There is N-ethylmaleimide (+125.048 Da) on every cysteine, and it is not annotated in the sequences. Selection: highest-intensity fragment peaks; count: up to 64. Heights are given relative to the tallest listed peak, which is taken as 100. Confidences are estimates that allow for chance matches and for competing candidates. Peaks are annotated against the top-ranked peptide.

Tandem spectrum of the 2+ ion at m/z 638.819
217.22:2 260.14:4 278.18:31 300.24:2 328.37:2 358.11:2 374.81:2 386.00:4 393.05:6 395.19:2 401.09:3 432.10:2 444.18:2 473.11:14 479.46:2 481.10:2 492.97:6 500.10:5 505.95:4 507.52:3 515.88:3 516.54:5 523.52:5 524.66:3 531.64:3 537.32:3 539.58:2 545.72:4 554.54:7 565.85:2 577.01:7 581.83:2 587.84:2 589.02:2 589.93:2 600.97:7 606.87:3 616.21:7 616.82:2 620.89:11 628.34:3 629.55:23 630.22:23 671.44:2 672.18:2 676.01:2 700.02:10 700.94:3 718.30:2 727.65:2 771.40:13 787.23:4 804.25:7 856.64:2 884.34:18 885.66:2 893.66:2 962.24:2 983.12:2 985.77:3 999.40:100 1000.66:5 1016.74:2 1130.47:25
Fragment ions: 278.18: y(2) | 358.11: b(3) | 393.05: y(3) | 473.11: b(4) | 505.95: y(4) | 629.55: p-H2O 2+ | 672.18: a(6) | 700.02: b(6) | 700.94: b(6) isotope | 771.40: b(7) | 787.23: y(7)-NH3 | 804.25: y(7) | 884.34: b(8) | 999.40: b(9) | 1130.47: b(10)
Matches:
1. SRNDQVALDMK - very strong, 99%
Share of listed intensity explained: 59%; Bond coverage: 7 of 10; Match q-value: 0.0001; Observed mass: 1275.623 Da

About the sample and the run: Digestion was done with trypsin. The instrument was Orbitrap Fusion Lumos, and the fragmentation method was CID. The fragment scans are low resolution (about ±0.5 m/z).